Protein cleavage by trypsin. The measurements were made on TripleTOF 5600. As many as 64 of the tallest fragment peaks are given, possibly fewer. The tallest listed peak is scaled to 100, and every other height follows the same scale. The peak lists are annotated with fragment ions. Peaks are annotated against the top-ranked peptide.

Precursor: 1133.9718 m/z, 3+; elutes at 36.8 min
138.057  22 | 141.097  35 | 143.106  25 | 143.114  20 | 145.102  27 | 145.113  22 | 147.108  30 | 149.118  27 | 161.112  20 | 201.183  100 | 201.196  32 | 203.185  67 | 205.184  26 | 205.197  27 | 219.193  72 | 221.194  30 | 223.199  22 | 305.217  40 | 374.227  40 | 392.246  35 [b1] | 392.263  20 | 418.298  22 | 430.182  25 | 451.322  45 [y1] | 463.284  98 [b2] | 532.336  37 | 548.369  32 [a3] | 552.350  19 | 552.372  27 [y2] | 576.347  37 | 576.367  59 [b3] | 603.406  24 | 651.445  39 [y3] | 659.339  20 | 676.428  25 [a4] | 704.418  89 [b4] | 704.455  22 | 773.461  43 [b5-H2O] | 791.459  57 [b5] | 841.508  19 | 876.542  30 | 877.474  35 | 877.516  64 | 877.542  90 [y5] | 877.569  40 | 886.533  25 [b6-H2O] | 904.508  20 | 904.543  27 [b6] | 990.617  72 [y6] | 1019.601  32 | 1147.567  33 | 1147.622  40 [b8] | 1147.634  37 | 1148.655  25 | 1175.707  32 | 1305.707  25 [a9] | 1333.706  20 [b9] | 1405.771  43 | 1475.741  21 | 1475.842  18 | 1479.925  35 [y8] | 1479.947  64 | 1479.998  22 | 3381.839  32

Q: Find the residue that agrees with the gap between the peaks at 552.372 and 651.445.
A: The observed gap, 99.073, agrees with the residue mass of valine (V), 99.068.

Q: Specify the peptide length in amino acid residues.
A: 23 residues.

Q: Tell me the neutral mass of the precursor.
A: Take the m/z, subtract 1.00728, multiply what remains by 3, and you get 3398.894 Da.

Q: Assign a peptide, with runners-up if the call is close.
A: [iTRAQ8plex]-SALQSINEWAAQTTDGK[iTRAQ8plex]LPEVTK[iTRAQ8plex] - very strong

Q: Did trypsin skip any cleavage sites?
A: Cleavage did not occur after K17; the total is 1.

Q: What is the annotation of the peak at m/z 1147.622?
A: Assignment for m/z 1147.622: b8, i.e. the first 8 residues (SALQSINE), charge 1+.

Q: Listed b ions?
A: b1, b2, b3, b4, b5, b6, b8 and b9.

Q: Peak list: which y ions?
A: y1, y2, y3, y5, y6 and y8.